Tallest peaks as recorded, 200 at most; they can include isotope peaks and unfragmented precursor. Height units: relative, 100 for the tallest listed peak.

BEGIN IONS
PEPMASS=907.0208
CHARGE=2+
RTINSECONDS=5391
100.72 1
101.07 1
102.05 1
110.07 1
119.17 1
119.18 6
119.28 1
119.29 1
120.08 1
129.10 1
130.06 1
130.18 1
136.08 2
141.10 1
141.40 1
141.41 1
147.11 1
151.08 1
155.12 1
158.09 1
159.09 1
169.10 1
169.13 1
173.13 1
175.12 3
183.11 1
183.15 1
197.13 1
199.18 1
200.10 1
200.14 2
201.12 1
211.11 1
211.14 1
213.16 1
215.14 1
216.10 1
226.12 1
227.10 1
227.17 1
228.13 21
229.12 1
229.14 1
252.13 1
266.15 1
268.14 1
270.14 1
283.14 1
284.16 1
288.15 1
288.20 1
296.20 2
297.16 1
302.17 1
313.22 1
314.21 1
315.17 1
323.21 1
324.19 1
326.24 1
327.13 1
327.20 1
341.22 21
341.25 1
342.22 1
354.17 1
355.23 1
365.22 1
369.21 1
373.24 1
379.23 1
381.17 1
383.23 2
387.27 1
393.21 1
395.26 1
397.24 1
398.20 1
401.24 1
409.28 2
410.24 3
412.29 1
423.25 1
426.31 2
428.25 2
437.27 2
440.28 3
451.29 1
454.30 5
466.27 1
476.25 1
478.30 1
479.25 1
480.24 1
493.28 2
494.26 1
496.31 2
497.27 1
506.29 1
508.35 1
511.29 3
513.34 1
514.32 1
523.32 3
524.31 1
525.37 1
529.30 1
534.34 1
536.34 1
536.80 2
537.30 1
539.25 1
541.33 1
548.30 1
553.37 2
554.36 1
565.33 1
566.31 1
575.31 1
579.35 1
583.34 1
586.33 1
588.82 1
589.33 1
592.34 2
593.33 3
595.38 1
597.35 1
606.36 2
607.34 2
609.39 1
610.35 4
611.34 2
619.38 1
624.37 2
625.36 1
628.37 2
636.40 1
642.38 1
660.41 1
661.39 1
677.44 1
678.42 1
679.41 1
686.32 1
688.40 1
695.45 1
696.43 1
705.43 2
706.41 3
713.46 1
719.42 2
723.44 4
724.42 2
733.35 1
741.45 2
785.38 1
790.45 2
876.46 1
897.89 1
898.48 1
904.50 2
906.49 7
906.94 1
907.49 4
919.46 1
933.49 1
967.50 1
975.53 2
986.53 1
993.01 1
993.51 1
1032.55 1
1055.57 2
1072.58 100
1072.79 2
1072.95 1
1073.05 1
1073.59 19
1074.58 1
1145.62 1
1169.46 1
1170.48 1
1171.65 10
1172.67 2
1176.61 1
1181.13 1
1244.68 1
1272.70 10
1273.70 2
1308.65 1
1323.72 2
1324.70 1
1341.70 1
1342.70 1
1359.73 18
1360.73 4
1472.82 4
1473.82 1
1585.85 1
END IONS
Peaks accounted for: y1 175.12; y2 288.20; y3 387.27; y4 534.34; y6 719.42; y7 790.45; y8 904.50; y9 975.53; y10 1072.58; y10^2 536.80; y11 1171.65; y11^2 586.33; y12 1272.70; y13 1359.73; y14 1472.82; b2 228.13; b3 341.22; b4 454.30; b5 541.33; b6 642.38; b7 741.45; y1-17 158.09; b2-17 211.11; b3-18 323.21; b3-17 324.19; b4-17 437.27; b5-18 523.32; b5-17 524.31; b6-18 624.37; b6-17 625.36; b7-18 723.44; b7-17 724.42; a2 200.14; a3 313.22; a4 426.31; a5 513.34; a7 713.46; internal PA-28 141.10; internal PA 169.10; internal VP-28 169.13; internal LS-28 173.13; internal LS-18 183.11; internal VP 197.13; internal LL-28 199.18; internal LS 201.12; internal VI 213.16; internal LL 227.17; internal STV-18 270.14; internal PAN 283.14; internal LST-18 284.16; internal STV 288.15; internal LLS-18 296.20; internal LST 302.17; internal LLS 314.21; internal PANA 354.17; internal TVPA 369.21; internal LSTV 401.24; internal NLLS 428.25; imm. Q 101.07; imm. F 120.08; b2+i 229.14; b3+i 342.22; y10^2+i 537.30; y12+i 1273.70; y13+i 1360.73; y14+i 1473.82
Leading candidate: LNLLSTVPANAGQFVIR - 0.99
Formula: C82H137N23O23
Intensity explained: 63%
Backbone bonds with an ion: 14 of 16
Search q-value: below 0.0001

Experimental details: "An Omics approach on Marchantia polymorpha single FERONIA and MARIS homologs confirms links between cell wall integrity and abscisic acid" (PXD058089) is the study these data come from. Organism(s): Marchantia polymorpha. Sample conditions: run type: fraction series; material: thallus with rhizoids; pooled conditions: Tak-1, Tak-2, Mpfer-1, Mpmri-1; extract: strong cation exchange fractionation; fraction: SCX fraction 8. The proteins underwent trypsin digestion. Instrument: Q Exactive Plus (fragmentation by HCD).